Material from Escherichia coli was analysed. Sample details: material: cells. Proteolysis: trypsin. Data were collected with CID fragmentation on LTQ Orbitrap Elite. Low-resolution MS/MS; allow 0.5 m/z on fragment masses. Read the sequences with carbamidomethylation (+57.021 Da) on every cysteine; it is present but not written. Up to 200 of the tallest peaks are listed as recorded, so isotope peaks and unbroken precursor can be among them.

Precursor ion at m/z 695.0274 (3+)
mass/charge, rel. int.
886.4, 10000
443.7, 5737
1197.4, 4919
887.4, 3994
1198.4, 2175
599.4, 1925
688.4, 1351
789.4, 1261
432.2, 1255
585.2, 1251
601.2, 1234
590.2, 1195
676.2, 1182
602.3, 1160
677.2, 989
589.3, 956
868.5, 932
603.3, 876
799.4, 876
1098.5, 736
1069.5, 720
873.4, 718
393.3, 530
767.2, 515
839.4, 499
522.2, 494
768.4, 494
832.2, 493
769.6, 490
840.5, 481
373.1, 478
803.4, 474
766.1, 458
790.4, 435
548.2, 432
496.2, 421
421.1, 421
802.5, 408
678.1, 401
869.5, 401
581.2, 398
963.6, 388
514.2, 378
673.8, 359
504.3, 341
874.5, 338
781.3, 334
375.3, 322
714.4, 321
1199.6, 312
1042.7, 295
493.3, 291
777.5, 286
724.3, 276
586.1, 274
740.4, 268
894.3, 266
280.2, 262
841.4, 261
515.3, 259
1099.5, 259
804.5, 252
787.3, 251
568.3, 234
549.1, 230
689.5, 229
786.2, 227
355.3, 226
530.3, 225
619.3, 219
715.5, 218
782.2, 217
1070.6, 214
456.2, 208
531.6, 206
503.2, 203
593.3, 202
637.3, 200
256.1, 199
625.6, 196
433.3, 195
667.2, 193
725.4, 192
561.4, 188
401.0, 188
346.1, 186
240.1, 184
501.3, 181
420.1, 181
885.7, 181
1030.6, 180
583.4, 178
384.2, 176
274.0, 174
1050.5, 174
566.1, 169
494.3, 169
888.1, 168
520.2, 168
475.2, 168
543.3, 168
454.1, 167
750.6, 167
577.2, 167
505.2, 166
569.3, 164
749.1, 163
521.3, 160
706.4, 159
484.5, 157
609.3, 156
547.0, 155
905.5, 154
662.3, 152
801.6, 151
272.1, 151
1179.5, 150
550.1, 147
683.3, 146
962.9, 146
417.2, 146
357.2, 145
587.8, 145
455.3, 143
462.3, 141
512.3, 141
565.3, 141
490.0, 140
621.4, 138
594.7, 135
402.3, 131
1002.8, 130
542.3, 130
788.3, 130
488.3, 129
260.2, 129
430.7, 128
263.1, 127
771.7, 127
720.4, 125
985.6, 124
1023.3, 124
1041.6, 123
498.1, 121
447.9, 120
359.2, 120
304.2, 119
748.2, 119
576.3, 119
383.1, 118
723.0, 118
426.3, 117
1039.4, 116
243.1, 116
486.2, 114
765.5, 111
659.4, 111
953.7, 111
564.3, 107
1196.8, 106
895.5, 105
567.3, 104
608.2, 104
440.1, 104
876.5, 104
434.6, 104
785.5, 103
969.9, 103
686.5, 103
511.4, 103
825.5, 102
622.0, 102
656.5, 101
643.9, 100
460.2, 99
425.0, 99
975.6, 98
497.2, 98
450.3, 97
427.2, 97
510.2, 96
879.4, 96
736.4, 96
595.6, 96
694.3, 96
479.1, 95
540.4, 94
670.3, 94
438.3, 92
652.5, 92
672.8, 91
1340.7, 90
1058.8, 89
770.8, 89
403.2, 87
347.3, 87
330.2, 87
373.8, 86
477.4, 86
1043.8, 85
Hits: {"ASDFTDEKFGVPTVTDIIK": "secure, 99%"}
Mods: none; Monoisotopic mass: 2082.0521 Da; Intensity explained: 47%; Cleavages seen: 9 of 18; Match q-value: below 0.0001; Species: Escherichia coli; Observed mass: 2082.060 Da
Annotation: 373.1 is y3; 421.1 is b4; 443.7 is y8++; 493.3 is y9++; 589.3 is y5; 590.2 is b11-H2O++; 599.4 is b11++; 688.4 is y6; 689.5 is y6 iso1; 781.3 is y14++; 789.4 is y7; 790.4 is y7 iso1; 868.5 is y8-H2O; 886.4 is y8; 887.4 is y8 iso1; 894.3 is b8; 895.5 is b8 iso1; 1098.5 is b10; 1099.5 is b10 iso1; 1197.4 is b11; 1198.4 is b11 iso1